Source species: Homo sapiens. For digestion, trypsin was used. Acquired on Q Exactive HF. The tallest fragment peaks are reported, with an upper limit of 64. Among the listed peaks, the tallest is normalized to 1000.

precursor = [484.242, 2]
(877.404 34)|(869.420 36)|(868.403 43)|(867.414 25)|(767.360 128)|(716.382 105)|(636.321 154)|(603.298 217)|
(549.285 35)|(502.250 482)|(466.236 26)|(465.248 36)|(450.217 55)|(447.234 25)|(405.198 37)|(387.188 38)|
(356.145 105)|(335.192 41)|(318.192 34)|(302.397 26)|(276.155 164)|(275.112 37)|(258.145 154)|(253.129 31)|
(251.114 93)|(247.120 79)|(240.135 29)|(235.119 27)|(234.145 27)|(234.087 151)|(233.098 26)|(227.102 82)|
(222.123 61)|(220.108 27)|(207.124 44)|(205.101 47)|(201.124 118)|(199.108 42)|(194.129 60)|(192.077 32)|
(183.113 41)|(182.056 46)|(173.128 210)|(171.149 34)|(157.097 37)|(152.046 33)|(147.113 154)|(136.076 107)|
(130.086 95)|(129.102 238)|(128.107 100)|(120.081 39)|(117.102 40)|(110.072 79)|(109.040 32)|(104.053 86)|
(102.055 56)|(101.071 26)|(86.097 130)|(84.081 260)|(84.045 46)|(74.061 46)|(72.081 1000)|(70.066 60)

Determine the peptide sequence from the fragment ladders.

Charge 2+ and m/z 484.242 put the neutral mass of the precursor at 966.469 Da.

In the y series, reading runs from the C-terminus and begins at water plus a proton (19.018):
y1 147.113: +128.095 = K
y2 234.145: +87.032 = S
y3 335.192: +101.047 = T
y4 450.217: +115.025 = D
y5 549.285: +99.068 = V
y6 636.321: +87.036 = S
y7 767.360: +131.039 = M
y8 868.403: +101.043 = T
Last y -> MH+ (whole peptide): 99.07 = V

Peptide matched to the spectrum: VTMSVDTSK, computed mass 966.469 Da.

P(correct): 99%
Assigned peaks: imm. V at 72.081; imm. K-NH3 at 84.081; y1-H2O at 129.102; a2 at 173.128; y6 at 636.321; y1 at 147.113; y7 at 767.360; b2 at 201.124; y1-NH3 at 130.086; imm. M at 104.053; y4 at 450.217; imm. T at 74.061; y8 at 868.403; b2-H2O at 183.113; y3 at 335.192; y5 at 549.285; y2 at 234.145